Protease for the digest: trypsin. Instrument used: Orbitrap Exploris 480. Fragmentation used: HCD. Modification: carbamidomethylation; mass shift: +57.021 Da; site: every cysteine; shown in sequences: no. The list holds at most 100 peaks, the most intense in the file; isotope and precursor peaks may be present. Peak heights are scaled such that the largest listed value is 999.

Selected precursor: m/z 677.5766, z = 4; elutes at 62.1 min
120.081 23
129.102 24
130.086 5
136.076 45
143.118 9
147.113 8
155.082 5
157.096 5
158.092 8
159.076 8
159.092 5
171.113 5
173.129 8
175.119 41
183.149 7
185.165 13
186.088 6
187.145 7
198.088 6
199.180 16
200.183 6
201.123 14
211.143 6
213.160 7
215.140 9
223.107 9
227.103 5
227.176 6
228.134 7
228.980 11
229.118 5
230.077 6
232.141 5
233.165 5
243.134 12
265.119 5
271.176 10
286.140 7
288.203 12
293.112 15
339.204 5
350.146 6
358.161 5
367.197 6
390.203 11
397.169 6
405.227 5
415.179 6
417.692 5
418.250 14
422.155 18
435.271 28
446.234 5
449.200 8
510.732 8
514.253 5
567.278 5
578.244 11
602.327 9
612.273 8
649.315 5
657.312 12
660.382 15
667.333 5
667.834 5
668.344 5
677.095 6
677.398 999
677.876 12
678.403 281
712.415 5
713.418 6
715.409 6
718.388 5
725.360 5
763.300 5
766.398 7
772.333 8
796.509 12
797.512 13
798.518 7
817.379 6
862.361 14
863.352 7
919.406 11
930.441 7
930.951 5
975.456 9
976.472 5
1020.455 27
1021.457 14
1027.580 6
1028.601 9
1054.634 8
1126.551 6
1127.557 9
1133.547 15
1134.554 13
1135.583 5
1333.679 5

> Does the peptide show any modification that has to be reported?
No, none to report.

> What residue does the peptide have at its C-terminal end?
R, arginine.

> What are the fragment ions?
175.119: y1+ +R
405.227: y3+ +MV
657.312: y5+ +HD
772.333: y6+ +D
919.406: y7+ +F
1020.455: y8+ +T
510.732: y8++
1133.547: y9+ +I
567.278: y9++
1333.679: y11+ +SL
667.333: y11++
817.379: y14++ +DNA
763.300: b6+
862.361: b7+ +V
975.456: b8+ +I
158.092: y1-NH3+
223.107: a2+
350.146: internal-PHD
612.273: internal-PHDYV
725.360: internal-PHDYVI
120.081: immonium F
136.076: immonium Y
667.834: y11++ 13C
1021.457: y8+ 13C
1134.554: y9+ 13C

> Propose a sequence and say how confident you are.
SYPHDYVIVDNASLITFDHDMVR
Confidence in the match: 0.99
Not ruled out: none in contention